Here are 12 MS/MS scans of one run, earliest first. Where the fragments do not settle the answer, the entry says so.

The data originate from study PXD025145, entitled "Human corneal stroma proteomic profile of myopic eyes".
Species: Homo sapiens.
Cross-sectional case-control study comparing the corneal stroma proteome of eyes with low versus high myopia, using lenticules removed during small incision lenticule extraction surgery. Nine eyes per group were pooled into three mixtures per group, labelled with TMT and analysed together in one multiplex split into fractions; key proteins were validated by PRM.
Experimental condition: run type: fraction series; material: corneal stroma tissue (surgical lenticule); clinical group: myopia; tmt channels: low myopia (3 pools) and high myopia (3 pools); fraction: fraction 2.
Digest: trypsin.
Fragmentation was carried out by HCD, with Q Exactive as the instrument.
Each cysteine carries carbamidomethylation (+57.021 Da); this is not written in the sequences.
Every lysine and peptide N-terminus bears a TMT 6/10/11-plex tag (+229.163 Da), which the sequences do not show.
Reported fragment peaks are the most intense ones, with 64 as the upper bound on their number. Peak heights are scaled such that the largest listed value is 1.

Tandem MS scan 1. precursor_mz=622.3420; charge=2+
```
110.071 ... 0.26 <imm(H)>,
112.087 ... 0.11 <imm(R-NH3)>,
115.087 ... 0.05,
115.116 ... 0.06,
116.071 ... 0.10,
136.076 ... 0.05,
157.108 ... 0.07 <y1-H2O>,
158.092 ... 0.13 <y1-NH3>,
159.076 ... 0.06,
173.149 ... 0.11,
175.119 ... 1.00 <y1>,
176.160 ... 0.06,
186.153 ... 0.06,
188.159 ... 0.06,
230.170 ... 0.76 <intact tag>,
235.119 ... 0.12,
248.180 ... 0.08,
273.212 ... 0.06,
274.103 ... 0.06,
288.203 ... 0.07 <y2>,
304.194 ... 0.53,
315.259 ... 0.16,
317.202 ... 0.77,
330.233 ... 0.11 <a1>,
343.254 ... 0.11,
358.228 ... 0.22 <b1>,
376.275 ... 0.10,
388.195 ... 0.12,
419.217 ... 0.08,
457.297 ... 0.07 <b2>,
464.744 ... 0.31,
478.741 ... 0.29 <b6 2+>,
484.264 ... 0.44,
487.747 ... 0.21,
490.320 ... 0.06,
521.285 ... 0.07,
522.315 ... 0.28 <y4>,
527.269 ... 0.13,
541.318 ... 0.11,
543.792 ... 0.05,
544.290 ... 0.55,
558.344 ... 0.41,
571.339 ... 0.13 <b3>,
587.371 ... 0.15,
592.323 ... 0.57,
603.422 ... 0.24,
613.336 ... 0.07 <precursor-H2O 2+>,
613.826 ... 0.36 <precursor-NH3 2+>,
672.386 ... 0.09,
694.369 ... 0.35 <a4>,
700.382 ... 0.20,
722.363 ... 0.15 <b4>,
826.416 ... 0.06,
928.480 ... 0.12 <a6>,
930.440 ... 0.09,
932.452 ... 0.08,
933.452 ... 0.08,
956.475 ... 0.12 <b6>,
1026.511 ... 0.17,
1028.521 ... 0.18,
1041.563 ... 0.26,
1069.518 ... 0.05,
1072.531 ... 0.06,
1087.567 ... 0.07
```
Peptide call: QVNEPHIR plus a sodium ion in place of a proton (+21.982 Da), site not determined - 90%
Protein's organism: Homo sapiens

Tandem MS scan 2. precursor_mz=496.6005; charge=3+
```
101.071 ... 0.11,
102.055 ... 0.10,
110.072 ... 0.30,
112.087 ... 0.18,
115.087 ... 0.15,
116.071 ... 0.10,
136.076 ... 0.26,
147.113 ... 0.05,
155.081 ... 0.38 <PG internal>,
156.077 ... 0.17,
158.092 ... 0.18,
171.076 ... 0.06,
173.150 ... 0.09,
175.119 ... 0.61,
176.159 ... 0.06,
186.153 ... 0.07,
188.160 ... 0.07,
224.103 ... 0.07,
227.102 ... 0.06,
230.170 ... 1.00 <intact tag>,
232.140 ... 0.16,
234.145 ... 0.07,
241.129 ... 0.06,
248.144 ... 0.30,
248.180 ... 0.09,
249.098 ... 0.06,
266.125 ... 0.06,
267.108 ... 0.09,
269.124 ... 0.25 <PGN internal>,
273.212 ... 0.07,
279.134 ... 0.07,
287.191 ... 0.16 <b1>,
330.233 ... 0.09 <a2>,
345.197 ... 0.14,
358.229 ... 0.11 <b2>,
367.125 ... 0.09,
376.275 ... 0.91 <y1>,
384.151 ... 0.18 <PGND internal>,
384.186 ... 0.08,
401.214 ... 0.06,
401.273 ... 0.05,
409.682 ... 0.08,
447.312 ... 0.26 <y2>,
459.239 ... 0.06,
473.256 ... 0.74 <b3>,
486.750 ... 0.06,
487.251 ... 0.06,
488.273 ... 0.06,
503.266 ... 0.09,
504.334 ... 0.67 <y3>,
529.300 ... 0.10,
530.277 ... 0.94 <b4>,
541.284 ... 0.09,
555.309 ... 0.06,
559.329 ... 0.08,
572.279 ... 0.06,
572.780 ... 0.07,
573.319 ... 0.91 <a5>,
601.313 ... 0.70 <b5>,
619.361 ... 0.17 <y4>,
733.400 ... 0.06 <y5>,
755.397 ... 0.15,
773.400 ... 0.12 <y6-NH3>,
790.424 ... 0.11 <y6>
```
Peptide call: GAN(deam)GAPGNDGAK - 99%
Mods: deamidation on N3 | Theoretical neutral mass: 1486.7782 Da | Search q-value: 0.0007 | Protein's organism: Homo sapiens | Residues whose order the peaks leave open: none

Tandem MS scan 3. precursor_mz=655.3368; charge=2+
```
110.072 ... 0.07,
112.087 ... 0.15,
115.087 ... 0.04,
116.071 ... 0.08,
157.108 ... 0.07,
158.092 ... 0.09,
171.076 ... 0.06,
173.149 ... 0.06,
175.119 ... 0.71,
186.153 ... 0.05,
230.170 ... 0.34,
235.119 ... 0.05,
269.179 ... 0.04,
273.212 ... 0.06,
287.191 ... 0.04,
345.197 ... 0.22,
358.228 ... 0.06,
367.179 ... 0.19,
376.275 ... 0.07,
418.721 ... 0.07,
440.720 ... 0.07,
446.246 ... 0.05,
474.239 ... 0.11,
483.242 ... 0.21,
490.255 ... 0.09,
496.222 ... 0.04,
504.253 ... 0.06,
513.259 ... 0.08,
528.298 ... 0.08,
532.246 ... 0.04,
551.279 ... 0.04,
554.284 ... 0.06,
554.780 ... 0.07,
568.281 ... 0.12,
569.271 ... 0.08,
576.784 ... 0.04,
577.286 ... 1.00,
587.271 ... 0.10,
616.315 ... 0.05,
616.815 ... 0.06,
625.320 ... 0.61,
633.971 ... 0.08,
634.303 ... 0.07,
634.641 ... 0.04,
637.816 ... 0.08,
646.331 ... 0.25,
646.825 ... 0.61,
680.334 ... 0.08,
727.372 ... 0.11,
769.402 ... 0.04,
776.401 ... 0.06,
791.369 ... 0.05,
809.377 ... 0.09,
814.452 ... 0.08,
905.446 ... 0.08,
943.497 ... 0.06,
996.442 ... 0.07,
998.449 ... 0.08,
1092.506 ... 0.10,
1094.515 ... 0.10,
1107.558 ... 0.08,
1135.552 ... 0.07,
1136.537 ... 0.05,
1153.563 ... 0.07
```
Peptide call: no reliable match

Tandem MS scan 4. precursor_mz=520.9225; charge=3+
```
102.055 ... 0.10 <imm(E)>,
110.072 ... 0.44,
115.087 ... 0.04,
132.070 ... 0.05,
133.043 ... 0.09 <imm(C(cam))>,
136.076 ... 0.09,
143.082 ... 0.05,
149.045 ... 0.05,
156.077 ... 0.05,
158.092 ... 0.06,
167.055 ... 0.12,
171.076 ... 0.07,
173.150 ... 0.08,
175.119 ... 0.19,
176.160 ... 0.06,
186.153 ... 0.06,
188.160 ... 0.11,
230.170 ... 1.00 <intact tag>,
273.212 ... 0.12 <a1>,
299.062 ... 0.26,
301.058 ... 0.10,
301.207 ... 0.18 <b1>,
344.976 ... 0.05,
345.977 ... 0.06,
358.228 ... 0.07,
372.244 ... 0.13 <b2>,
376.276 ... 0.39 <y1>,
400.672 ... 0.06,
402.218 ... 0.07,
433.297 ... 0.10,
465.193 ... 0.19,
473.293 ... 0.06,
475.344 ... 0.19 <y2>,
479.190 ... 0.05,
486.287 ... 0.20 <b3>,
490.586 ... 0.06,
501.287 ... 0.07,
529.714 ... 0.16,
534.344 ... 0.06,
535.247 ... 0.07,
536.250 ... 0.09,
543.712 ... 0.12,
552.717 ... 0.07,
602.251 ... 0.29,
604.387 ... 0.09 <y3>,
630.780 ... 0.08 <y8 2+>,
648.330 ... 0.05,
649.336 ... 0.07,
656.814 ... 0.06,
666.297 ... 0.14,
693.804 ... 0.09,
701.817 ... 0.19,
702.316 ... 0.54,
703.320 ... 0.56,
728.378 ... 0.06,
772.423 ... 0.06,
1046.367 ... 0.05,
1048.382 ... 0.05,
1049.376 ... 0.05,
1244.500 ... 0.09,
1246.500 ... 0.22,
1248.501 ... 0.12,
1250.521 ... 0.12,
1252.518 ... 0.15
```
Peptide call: AANCCEEVK with a sodium ion in place of a proton (+21.982 Da); the site is not settled - 90%
Protein's organism: Homo sapiens

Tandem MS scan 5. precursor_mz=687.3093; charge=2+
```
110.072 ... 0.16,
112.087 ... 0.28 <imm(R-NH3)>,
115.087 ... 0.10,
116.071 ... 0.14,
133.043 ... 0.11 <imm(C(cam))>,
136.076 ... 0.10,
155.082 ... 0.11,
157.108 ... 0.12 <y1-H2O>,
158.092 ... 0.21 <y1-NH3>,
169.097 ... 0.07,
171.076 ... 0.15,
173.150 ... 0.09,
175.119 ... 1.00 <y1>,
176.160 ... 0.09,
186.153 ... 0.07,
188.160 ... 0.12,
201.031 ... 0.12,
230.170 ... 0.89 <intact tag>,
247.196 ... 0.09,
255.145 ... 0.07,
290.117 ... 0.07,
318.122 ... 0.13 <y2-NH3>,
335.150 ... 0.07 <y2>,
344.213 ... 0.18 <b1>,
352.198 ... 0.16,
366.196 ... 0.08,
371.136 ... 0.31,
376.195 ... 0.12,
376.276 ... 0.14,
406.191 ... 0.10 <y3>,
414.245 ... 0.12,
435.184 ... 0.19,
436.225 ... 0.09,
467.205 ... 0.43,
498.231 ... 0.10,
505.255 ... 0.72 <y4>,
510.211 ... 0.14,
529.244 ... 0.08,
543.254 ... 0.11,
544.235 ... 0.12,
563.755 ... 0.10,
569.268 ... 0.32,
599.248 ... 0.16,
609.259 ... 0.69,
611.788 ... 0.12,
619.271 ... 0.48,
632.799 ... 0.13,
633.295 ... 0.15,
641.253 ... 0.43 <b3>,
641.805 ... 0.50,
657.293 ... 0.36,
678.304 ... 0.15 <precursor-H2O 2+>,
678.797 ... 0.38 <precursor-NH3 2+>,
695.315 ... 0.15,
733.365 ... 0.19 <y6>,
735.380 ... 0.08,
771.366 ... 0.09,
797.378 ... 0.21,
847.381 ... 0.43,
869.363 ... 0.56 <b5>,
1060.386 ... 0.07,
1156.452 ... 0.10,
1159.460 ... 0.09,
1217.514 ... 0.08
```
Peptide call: NCDLDVACR + a sodium ion in place of a proton (+21.982 Da) (site open) - 90%
Protein's organism: Homo sapiens

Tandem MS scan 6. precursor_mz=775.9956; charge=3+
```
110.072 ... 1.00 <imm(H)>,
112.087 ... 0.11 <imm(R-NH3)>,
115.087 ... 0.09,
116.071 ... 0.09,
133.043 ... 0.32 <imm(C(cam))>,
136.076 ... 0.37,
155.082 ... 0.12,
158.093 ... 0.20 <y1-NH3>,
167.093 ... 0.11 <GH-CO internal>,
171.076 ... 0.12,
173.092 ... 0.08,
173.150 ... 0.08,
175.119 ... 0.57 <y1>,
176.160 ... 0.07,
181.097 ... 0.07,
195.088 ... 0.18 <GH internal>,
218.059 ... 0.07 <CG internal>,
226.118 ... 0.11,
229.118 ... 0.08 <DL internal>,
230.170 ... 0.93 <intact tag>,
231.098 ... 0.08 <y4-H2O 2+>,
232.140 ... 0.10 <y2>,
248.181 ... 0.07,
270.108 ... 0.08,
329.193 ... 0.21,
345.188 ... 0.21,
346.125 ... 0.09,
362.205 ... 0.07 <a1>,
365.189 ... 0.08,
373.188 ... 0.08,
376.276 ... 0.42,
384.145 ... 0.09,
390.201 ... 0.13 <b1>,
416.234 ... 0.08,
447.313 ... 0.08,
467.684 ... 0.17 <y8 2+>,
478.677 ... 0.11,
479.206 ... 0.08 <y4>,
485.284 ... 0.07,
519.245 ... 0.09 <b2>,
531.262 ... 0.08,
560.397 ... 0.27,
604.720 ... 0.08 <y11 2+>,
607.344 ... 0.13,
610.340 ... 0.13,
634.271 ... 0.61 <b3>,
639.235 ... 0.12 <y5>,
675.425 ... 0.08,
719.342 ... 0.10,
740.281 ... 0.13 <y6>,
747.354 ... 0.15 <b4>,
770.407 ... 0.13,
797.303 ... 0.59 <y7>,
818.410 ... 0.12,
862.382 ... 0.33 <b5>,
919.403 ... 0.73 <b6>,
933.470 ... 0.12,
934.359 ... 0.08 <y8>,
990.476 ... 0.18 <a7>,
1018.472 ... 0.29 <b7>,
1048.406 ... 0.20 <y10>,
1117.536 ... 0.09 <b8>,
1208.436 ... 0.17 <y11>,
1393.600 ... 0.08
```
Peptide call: CEDLDGVVCGGHGTCSCGR with an M+1 precursor - 99%
Mods: only the fixed ones | Theoretical neutral mass: 2323.9605 Da | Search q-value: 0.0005 | Protein's organism: Homo sapiens | Residues whose order the peaks leave open: S16-C17

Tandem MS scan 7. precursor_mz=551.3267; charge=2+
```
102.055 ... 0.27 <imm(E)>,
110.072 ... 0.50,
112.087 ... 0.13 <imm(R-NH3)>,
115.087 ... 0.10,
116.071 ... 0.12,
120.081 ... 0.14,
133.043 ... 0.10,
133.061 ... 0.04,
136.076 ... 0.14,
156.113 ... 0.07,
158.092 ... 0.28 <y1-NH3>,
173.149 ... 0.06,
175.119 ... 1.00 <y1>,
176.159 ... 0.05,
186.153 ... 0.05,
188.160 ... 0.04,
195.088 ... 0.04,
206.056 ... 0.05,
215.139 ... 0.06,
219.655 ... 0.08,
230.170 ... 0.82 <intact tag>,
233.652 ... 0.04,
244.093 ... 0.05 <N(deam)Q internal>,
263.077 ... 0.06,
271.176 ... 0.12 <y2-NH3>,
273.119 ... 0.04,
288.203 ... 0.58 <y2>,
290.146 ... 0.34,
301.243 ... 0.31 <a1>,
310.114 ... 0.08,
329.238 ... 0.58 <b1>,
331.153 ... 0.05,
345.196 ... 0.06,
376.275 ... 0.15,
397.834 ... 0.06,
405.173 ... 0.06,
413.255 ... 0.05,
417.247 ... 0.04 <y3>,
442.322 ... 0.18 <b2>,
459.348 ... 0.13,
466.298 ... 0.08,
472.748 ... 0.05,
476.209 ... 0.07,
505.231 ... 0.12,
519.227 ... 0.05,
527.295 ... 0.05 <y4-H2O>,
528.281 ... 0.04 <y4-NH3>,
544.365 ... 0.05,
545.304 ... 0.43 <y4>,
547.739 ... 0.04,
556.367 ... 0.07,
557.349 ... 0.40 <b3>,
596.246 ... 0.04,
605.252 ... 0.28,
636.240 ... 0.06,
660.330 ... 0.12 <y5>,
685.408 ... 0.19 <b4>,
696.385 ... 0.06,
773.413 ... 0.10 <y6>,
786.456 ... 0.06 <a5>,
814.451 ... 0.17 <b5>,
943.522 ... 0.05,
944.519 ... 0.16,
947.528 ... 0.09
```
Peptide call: VLN(deam)QELR - 99%
Mods: deamidation on N3 | Theoretical neutral mass: 1100.6393 Da | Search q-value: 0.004 | Protein's organism: Homo sapiens | Residues whose order the peaks leave open: none

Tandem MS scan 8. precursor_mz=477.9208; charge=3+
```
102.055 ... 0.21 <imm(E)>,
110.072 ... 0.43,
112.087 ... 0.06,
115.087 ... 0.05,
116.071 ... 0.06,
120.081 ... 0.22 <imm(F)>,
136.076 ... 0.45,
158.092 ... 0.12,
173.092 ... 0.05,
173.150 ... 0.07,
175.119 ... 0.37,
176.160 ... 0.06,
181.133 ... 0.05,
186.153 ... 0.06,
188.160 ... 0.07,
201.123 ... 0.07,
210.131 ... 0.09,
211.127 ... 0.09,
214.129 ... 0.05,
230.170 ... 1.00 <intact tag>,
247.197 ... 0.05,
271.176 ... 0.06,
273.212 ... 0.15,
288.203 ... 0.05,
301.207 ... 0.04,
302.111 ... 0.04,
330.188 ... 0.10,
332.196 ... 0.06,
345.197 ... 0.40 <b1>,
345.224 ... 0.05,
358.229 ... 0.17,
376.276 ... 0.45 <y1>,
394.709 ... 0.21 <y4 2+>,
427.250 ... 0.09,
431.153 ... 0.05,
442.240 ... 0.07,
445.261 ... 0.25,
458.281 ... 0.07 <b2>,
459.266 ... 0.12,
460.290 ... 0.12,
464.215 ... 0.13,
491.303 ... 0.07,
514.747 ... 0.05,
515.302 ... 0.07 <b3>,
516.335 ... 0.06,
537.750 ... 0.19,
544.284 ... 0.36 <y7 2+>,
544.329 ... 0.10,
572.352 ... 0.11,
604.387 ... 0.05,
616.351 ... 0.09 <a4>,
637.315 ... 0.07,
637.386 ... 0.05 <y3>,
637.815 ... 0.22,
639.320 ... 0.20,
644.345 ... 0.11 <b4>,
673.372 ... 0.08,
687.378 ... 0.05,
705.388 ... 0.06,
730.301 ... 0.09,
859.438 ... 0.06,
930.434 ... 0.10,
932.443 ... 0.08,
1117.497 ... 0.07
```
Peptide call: DLGEENFK plus a sodium ion in place of a proton (+21.982 Da), site not determined - 90%
Protein's organism: Homo sapiens

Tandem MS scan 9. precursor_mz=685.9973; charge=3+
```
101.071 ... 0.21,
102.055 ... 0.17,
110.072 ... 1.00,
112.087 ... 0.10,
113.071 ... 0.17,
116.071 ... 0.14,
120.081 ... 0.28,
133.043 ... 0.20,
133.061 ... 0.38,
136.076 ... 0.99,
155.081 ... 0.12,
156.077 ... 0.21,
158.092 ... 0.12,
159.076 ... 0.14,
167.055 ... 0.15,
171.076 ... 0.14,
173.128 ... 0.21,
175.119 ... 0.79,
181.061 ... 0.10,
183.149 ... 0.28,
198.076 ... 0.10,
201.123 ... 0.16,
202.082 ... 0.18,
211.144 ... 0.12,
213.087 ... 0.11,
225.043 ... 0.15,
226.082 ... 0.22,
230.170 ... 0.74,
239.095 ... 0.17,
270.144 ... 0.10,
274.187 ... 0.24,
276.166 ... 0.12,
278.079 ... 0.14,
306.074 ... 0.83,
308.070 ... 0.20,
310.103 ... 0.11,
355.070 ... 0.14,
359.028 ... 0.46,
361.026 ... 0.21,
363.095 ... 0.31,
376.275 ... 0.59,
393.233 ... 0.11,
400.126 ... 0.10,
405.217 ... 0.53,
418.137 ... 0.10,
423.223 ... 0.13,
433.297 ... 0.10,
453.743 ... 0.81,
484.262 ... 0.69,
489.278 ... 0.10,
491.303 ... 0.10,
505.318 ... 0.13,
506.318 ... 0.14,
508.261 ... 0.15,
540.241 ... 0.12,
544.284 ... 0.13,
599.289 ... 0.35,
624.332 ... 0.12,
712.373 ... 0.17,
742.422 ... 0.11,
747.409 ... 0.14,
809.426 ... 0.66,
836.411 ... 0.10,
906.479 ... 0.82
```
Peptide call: no confident match

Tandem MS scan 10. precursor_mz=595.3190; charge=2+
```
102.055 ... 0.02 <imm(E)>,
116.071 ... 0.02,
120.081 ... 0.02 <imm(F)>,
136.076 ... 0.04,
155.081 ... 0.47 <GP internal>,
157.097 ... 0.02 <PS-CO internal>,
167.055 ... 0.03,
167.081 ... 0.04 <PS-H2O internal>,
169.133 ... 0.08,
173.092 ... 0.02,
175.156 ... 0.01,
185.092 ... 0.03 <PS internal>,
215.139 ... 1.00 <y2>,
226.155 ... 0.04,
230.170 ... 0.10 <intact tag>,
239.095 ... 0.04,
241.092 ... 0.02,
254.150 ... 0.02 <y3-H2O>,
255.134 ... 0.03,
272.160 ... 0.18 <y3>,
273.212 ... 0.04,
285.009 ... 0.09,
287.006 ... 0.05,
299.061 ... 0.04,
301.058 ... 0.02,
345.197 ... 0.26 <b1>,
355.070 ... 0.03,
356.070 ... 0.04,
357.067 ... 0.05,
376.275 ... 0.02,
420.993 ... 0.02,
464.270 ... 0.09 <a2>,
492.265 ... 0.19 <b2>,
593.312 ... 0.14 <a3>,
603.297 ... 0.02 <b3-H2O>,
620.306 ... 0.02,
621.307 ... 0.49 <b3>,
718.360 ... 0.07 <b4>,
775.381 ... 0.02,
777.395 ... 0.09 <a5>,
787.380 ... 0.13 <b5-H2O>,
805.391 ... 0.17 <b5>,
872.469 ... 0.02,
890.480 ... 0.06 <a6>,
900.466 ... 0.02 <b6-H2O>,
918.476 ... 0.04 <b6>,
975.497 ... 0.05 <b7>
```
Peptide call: DFEPSLGPV - 99%
Mods: only the fixed ones | Theoretical neutral mass: 1188.6229 Da | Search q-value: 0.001 | Protein's organism: Homo sapiens | Termini: one end was not made by the enzyme | Residues whose order the peaks leave open: P8-V9

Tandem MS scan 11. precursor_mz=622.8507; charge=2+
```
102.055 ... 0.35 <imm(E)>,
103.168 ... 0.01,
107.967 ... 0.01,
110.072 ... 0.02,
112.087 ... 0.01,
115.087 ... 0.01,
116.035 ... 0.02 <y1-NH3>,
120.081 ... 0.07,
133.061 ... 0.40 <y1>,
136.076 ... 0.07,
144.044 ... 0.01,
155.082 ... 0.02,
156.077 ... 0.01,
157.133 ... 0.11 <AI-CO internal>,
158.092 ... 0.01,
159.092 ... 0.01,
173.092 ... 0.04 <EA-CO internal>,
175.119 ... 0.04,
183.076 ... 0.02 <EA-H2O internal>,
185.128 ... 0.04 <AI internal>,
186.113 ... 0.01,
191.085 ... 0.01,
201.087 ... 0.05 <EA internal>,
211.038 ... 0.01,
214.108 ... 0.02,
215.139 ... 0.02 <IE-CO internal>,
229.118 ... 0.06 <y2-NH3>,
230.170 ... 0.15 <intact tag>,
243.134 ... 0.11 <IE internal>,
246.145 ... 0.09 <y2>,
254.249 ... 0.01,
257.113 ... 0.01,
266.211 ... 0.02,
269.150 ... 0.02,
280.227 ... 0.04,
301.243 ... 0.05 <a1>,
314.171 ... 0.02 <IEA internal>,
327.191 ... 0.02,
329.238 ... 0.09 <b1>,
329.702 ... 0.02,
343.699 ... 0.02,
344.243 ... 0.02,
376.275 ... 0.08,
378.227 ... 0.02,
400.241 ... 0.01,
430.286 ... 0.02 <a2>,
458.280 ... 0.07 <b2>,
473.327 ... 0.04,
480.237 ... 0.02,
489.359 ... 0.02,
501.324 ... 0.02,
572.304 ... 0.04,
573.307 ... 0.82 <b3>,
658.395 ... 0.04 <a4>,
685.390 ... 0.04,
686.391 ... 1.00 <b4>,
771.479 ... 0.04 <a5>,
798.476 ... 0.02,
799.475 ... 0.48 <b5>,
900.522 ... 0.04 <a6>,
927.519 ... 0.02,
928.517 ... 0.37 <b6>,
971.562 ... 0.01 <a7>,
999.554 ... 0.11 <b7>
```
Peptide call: VEDIIEAIN - 99%
Mods: only the fixed ones | Theoretical neutral mass: 1243.6863 Da | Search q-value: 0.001 | Protein's organism: Homo sapiens | Termini: one end was not made by the enzyme | Residues whose order the peaks leave open: none

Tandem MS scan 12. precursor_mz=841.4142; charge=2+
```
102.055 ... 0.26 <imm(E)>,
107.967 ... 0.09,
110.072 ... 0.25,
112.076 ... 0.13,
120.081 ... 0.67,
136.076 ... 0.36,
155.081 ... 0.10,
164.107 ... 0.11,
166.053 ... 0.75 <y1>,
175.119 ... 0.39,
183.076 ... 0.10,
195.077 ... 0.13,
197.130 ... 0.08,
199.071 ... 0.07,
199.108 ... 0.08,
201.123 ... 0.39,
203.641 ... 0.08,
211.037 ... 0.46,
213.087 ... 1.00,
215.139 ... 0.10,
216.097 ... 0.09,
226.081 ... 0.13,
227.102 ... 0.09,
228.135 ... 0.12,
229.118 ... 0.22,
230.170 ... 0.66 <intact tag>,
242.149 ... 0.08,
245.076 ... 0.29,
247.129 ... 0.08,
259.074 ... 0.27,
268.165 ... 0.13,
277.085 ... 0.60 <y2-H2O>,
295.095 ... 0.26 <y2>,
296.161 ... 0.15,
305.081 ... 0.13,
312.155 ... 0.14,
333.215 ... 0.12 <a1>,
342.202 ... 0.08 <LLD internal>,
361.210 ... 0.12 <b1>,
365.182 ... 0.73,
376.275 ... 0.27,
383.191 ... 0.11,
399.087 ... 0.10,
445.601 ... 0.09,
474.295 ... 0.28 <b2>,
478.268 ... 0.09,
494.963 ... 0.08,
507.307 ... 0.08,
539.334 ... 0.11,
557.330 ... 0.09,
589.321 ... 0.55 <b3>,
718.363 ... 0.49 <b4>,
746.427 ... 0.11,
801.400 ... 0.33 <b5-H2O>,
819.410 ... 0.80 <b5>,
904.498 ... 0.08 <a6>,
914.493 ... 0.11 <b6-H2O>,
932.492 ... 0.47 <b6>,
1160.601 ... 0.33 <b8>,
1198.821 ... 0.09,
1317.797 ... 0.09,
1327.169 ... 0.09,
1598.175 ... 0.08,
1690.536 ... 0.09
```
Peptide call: MLDQ(deam)TLLDLNEM(ox) - 99%
Mods: deamidation on Q4 and oxidation on M12 | Theoretical neutral mass: 1680.8153 Da | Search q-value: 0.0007 | Protein's organism: Homo sapiens | Residues whose order the peaks leave open: L7-D8, L9-N10